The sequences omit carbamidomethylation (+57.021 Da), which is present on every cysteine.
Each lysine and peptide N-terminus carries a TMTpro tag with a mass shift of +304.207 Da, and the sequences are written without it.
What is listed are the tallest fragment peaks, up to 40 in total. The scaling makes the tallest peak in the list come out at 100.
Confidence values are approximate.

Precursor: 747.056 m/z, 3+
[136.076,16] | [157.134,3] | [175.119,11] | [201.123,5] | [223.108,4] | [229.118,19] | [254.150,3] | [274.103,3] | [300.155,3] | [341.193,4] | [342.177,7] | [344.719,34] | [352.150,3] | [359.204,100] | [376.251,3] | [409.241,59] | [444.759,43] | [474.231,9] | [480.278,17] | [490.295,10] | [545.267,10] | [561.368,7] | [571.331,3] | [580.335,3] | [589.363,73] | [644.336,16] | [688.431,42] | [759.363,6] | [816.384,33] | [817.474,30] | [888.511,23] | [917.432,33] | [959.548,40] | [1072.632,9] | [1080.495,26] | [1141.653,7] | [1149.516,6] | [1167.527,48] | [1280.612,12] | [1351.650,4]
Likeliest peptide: AGGVVEAAISYTGDVADPSR (confidence 99%)
Mods: only the fixed ones | Formula: C90[13C]7H156N24[15N]2O34 | Monoisotopic mass: 2238.1453 Da | Measured neutral mass: 2238.146 Da
Annotation:
  175.119 y(1)
  359.204 y(3)
  474.231 y(4)
  545.267 y(5)
  644.336 y(6)
  759.363 y(7)
  816.384 y(8)
  917.432 y(9)
  1080.495 y(10)
  1167.527 y(11)
  1280.612 y(12)
  1351.650 y(13)
  376.251 b(1)
  490.295 b(3)
  589.363 b(4)
  688.431 b(5)
  817.474 b(6)
  888.511 b(7)
  959.548 b(8)
  1072.632 b(9)
  341.193 y(3)-H2O
  342.177 y(3)-NH3
  1149.516 y(11)-H2O
  1141.653 b(10)-H2O
  561.368 a(4)
  201.123 internal IS
  229.118 internal VE
  274.103 internal TGD
  300.155 internal VEA
  352.150 internal SYT
  136.076 immonium Y

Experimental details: The material is from Mus musculus. Conditions of this sample: extract: streptavidin-enriched biotinylated proteins; fraction: fraction 4. Protease used: trypsin. Frag. method: HCD.